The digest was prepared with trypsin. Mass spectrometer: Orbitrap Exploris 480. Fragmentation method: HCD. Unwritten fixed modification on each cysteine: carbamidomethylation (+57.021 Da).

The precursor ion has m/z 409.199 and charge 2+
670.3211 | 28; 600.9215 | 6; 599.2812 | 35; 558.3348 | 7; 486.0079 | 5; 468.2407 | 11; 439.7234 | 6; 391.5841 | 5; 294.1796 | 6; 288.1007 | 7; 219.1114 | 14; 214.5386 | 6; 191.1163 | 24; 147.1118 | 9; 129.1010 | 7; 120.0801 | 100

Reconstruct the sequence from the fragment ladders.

The neutral mass calculated from the precursor m/z 409.199 and charge 2+ is 816.383 Da.

y-ion series, C-terminus onward, starting at 19.018 (water plus a proton):
y1 147.1118: +128.0940 = K
y2 294.1796: +147.0678 = F
y4 468.2407: +174.0611 = a mass that would fit S + S
y5 599.2812: +131.0405 = M
y6 670.3211: +71.0399 = A
Subtracting the last y ion from MH+: 147.07 = F

These steps get as far as FAM[174.0611 Da]FK, leaving the gaps open.

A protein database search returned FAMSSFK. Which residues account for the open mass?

The gap of 174.0611 is SS, calculated 174.064.
Calculated mass 816.384 Da; observed 816.383 Da.

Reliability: 98%
Ions assigned:
ion	m/z
imm F	120.0801
y5	599.2812
y6	670.3211
a2	191.1163
b2	219.1114
y4	468.2407
y1	147.1118
y1-H2O	129.1010
y2	294.1796